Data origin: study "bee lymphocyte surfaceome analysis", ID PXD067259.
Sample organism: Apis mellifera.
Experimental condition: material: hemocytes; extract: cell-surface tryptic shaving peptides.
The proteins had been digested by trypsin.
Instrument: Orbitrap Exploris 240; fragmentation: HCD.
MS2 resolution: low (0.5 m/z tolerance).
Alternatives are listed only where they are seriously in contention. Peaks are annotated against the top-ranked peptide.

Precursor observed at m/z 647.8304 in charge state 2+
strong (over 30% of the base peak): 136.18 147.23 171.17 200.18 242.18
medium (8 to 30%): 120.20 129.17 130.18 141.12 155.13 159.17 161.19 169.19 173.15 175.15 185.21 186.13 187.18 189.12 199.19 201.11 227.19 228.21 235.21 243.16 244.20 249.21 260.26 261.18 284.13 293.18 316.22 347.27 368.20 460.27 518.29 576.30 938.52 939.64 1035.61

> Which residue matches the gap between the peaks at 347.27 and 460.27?
Gap: 113.00 | Match: leucine or isoleucine (L/I) | Residue mass: 113.08

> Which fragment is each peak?
129.17 = y1-H2O+; 130.18 = y1-NH3+; 136.18 = Y immonium; 147.23 = y1+; 161.19 = a2+; 171.17 = b2-H2O+; 189.12 = b2+; 242.18 = b3-H2O+ or y2-H2O+; 260.26 = y2+ or b3+; 347.27 = y3+; 460.27 = y4+; 518.29 = y9++; 938.52 = y8+; 1035.61 = y9+ or b10+

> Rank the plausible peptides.
TSAPGEYEISIK
Estimated probability: 99%
Competing matches: nothing close

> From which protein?
Filamin-like isoform X1 (LOC409697, A0A7M7L0I8), residues 1214 to 1225.

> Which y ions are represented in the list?
y1, y3, y4, y8 and y9.